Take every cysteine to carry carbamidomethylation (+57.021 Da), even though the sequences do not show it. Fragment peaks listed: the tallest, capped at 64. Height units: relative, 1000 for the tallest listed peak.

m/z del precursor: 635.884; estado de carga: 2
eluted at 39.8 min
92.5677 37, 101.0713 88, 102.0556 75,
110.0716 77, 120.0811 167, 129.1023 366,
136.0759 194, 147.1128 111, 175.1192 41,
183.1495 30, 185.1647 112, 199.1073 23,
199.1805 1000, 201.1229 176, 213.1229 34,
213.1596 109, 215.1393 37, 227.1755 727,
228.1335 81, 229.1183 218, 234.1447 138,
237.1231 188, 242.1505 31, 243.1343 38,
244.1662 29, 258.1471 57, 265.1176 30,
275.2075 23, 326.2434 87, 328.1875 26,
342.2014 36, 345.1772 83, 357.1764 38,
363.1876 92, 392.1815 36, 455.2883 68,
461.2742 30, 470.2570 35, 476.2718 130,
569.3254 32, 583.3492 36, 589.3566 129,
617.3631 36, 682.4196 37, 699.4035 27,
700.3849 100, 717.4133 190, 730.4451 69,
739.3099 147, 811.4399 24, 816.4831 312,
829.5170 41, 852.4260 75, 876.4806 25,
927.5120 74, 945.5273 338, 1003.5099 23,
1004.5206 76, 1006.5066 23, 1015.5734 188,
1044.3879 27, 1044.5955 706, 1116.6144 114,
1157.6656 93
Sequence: LLVEVQLLESK, probability 99%
Mods: none
Chemical formula: C58H103N13O18
Calculated mass: 1269.7544 Da
Intensity explained: 74%
Backbone bonds with an ion: 9 of 10
Neutral mass: 1269.753 Da
Stretches of unproven order: none
Explained peaks: 147.1128: y1, 234.1447: y2, 363.1876: y3, 476.2718: y4, 589.3566: y5, 717.4133: y6, 816.4831: y7, 945.5273: y8, 1044.5955: y9, 227.1755: b2, 326.2434: b3, 455.2883: b4, 682.4196: b6, 129.1023: y1-H2O, 345.1772: y3-H2O, 699.4035: y6-H2O, 700.3849: y6-NH3, 927.5120: y8-H2O, 199.1805: a2, 185.1647: int LV-CO, 201.1229: int VE-CO, 213.1596: int LV, 215.1393: int LE-CO, 228.1335: int VQ, 229.1183: int VE, 242.1505: int QL, 243.1343: int LE, 328.1875: int VEV, 342.2014: int LVE, 357.1764: int EVQ, 101.0713: imm Q, 102.0556: imm E

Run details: Biological source: Homo sapiens. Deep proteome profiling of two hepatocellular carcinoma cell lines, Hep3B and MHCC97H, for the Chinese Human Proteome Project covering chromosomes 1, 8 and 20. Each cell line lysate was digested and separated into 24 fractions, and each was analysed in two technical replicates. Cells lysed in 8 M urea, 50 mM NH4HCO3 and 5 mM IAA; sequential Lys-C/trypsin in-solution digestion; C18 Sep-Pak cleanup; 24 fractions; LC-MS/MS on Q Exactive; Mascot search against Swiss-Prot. The sample: run type: fraction series; strain: Hep3B; material: cells; health: hepatocellular carcinoma; method: Q Exactive, data-dependent LC-MS/MS; fraction: fraction 10. Precursors were fragmented using HCD.